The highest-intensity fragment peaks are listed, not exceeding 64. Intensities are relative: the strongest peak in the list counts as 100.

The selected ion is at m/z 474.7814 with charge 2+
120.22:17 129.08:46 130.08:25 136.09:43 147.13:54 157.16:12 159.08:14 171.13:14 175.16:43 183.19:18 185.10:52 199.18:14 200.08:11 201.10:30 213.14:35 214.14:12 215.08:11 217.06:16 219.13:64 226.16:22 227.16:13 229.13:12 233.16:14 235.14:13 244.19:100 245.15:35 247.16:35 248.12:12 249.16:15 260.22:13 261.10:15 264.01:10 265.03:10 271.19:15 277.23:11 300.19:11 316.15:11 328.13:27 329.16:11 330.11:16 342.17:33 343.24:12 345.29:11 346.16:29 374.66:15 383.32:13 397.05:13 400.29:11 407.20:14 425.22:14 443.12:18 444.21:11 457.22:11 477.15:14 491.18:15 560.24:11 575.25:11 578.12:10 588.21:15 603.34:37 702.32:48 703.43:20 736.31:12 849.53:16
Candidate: VM[Oxidation]VKGGTLK
Assignment confidence: 0.99
Modified residues: oxidation on M2
Elemental formula: C41H77N11O12S
Mass error: +0.9 ppm
Share of listed intensity explained: 32%
Cleavages seen: 5 of 8
Protein: Ubiquitin carboxyl-terminal hydrolase 14 (Usp14, Q9JMA1)
Location: 46-54
Order not fixed by the main ion series: K4-T7
Matched peaks: 129.08: y1-H2O; 147.13: y1; 219.13: a2; 229.13: b2-H2O; 247.16: b2; 260.22: y2; 328.13: b3-H2O; 346.16: b3; 400.29: y4-H2O; 425.22: y8²⁺; 457.22: b4-NH3; 603.34: y6; 702.32: y7; 703.43: y7 M+1; 849.53: y8

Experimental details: The sample was prepared from Mus musculus. Instrument of acquisition: Orbitrap Fusion Lumos. Fragment m/z values are accurate only to about 0.5.